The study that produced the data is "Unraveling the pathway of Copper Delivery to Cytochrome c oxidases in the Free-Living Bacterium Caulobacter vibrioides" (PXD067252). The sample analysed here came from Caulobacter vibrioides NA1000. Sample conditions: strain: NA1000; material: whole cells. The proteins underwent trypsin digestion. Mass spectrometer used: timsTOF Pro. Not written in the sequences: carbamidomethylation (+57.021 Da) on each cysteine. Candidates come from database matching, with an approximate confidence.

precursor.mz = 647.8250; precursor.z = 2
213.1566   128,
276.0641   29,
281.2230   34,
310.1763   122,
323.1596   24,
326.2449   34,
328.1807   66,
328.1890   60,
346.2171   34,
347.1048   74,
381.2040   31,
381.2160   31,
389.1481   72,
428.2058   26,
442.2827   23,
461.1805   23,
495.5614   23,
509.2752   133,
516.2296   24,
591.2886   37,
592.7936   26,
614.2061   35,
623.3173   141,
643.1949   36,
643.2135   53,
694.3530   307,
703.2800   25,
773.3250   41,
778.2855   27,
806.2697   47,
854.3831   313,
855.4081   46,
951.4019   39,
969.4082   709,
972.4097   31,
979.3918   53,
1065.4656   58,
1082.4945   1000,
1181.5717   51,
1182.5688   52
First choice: IVIDCANGAAYK
Est. probability: 0.99
Alternatives: none in contention
PTMs: only the fixed ones
Chemical formula: C56H91N15O18S
Bonds covered: 9 of 11
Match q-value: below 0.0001
Protein match: Phosphoglucosamine mutase (glmM, B8GXK7)
Species: Caulobacter vibrioides
Observed mass: 1293.635 Da
Stretches of unproven order: G8-A9, Y11-K12
Annotation: b2 (213.1566); int. DC (276.0641); y2 (310.1763); b3 (326.2449); int. VID (328.1890); int. DCA (347.1048); y3 (381.2160); int. IDC (389.1481); y5 (509.2752); y11²⁺ (591.2886); y6 (623.3173); y7 (694.3530); y8 (854.3831); y9-H2O (951.4019); y9 (969.4082); y10-NH3 (1065.4656); y10 (1082.4945); y11 (1181.5717); y11 M+1 (1182.5688)